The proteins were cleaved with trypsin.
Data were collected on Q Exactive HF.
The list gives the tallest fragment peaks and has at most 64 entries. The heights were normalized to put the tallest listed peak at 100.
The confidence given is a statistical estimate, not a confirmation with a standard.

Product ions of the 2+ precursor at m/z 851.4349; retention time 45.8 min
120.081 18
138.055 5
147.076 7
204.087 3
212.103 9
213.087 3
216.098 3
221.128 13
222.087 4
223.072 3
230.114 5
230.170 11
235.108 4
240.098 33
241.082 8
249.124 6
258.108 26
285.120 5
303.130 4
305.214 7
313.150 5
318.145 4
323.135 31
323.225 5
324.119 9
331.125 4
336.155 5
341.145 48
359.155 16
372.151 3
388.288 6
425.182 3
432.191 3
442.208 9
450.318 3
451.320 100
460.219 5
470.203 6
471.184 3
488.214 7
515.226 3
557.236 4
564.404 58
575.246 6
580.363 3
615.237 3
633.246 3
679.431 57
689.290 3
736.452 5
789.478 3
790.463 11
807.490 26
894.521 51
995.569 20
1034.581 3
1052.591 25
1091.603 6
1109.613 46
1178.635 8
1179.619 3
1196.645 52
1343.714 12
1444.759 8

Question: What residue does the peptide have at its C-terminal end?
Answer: That is lysine (K).

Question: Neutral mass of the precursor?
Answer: 1700.855 Da, obtained as 2 × (m/z − 1.00728).

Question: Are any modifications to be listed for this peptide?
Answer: Yes, namely a TMTpro tag on K13.

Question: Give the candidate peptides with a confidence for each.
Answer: EQTFSGGTSQDIK[TMTpro], 99%

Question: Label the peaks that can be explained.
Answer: 120.081: imm F | 216.098: internal-SQ | 221.128: internal-TF-CO | 230.114: a2 | 235.108: internal-FS | 240.098: b2-H2O | 241.082: b2-NH3 | 249.124: internal-TF | 258.108: b2 | 303.130: internal-SGGT | 305.214: cleaved tag | 318.145: internal-TFS-H2O | 331.125: internal-SQD | 336.155: internal-TFS | 341.145: b3-H2O | 359.155: b3 | 451.320: y1 | 488.214: b4-H2O | 564.404: y2 | 575.246: b5-H2O | 633.246: b6-NH3 | 679.431: y3 | 689.290: b7-H2O | 789.478: y4-H2O | 790.463: y4-NH3 | 807.490: y4 | 894.521: y5 | 995.569: y6 | 1034.581: y7-H2O | 1052.591: y7 | 1091.603: y8-H2O | 1109.613: y8 | 1178.635: y9-H2O | 1179.619: y9-NH3 | 1196.645: y9 | 1343.714: y10 | 1444.759: y11

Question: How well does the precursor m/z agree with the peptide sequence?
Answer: Theory gives m/z 851.4344; the error is then +0.6 ppm.

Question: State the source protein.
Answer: Thyroid hormone receptor-associated protein 3 (Thrap3, Q5M7V8), residues 203 to 215; the same sequence is also encoded elsewhere (other genes: 1).